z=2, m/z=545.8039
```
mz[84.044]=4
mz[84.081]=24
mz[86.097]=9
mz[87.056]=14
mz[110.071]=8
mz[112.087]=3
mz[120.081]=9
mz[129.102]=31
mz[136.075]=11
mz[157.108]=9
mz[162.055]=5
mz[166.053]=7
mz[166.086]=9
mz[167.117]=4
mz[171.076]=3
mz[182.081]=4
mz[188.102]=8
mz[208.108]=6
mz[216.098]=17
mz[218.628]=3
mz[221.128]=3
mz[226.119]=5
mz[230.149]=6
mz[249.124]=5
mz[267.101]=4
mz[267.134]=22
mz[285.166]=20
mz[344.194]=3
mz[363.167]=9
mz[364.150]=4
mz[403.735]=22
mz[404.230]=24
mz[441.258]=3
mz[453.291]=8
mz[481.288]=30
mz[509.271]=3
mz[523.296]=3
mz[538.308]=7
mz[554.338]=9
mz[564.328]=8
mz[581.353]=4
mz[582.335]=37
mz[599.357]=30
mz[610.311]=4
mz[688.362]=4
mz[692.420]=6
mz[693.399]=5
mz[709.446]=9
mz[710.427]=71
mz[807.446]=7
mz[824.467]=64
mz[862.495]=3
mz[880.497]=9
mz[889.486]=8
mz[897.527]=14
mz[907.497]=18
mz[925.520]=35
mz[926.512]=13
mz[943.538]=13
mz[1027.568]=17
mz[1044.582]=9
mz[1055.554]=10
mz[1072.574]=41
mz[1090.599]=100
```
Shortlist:
1. RQPVTKNTF - 99%
Modified residues: none; Calculated monoisotopic mass: 1089.5931 Da; Precursor error: +0.1 ppm; Matched intensity: 66%; Backbone bonds with an ion: 6 of 8; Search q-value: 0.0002; Neutral mass: 1089.593 Da
Assignments:
m/z 84.044: imm(Q-17)
m/z 84.081: imm(K-17)
m/z 87.056: imm(N)
m/z 112.087: imm(R-17)
m/z 120.081: imm(F)
m/z 166.086: y1
m/z 188.102: int. NT-28
m/z 216.098: int. NT
m/z 226.119: int. QP
m/z 230.149: int. TK
m/z 249.124: y2-18
m/z 267.134: y2
m/z 285.166: b2
m/z 344.194: int. TKN
m/z 363.167: y3-18
m/z 364.150: y3-17
m/z 403.735: b7-18^2
m/z 404.230: b7-17^2
m/z 453.291: a4
m/z 481.288: b4
m/z 509.271: y4
m/z 554.338: a5
m/z 564.328: b5-18
m/z 582.335: b5
m/z 692.420: b6-18
m/z 693.399: b6-17
m/z 710.427: b6
m/z 807.446: b7-17
m/z 824.467: b7
m/z 897.527: a8
m/z 925.520: b8
m/z 1090.599: prec

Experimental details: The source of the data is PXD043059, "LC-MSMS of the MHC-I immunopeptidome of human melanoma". Material from Homo sapiens was analysed. Conditions of this sample: extract: MHC class I immunoprecipitated peptides. Enzyme field: none; sample not digested. Analysis was carried out on orbitrap.